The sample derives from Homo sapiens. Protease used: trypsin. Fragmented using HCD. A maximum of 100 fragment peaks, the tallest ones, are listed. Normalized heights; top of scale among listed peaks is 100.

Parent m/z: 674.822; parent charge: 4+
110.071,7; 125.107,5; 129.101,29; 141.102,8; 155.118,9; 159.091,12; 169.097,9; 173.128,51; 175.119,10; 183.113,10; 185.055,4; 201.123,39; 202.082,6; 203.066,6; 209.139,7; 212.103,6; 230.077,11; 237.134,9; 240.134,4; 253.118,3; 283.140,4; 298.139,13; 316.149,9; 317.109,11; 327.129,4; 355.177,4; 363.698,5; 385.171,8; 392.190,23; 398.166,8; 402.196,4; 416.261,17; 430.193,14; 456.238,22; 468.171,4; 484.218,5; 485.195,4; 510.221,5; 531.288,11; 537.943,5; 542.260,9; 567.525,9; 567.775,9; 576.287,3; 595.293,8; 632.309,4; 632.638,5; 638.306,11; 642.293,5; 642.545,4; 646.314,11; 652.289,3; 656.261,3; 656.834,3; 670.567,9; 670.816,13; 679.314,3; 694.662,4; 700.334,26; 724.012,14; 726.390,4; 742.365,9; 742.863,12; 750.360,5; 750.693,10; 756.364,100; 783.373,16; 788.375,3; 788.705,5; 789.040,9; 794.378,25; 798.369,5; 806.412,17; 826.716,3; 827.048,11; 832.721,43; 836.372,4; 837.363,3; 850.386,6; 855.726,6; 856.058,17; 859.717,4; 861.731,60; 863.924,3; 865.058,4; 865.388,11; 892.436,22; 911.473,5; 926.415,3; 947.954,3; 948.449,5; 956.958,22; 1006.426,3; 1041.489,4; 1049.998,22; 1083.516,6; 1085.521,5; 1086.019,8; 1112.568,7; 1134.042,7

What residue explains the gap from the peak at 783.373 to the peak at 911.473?
It works out to 128.100, which fits lysine (K) (residue mass 128.095).

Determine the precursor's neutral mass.
2695.259 Da, obtained as 4 × (m/z − 1.00728).

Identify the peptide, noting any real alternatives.
LSDNPAWEGDKGNTKGDKHDDLQR, probability 99%

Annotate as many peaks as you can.
  175.119 y1
  416.261 y3
  531.288 y4
  646.314 y5
  783.373 y6
  392.190 y6++
  911.473 y7
  456.238 y7++
  1083.516 y9
  542.260 y9++
  656.834 y11++
  742.365 y13++
  806.412 y14++
  537.943 y14+++
  863.924 y15++
  576.287 y15+++
  892.436 y16++
  595.293 y16+++
  956.958 y17++
  638.306 y17+++
  1049.998 y18++
  700.334 y18+++
  1085.521 y19++
  724.012 y19+++
  1134.042 y20++
  756.364 y20+++
  794.378 y21+++
  832.721 y22+++
  861.731 y23+++
  201.123 b2
  316.149 b3
  430.193 b4
  947.954 y17-H2O++
  1041.489 y18-NH3++
  183.113 b2-H2O
  298.139 b3-H2O
  510.221 b5-NH3
  798.369 b15-H2O++
  948.449 b18-H2O++
  173.128 a2
  402.196 a4
  670.567 precursor-NH3++++
  141.102 internal PA-CO
  169.097 internal PA
  185.055 internal SD-H2O
  202.082 internal DN-CO
  203.066 internal SD
  212.103 internal NP
  230.077 internal DN
  283.140 internal NPA
  317.109 internal SDN
  327.129 internal DNP
  355.177 internal PAW
  398.166 internal DNPA
  484.218 internal PAWE
  110.071 imm. H
  159.091 imm. W
  670.816 precursor-NH3++++ isotope
  742.863 y13++ isotope
  1086.019 y19++ isotope

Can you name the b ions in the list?
b2, b3 and b4.

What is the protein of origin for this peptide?
Replication termination factor 2 (RTF2, Q9BY42), residues 93 to 116.

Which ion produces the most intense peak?
That's y20+++ at m/z 756.364, in other words the last 20 residues (PAWEGDKGNTKGDKHDDLQR), charge 3+.

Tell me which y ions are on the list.
y1, y3, y4, y5, y6, y7, y9, y11, y13, y14, y15, y16, y17, y18, y19, y20, y21, y22 and y23.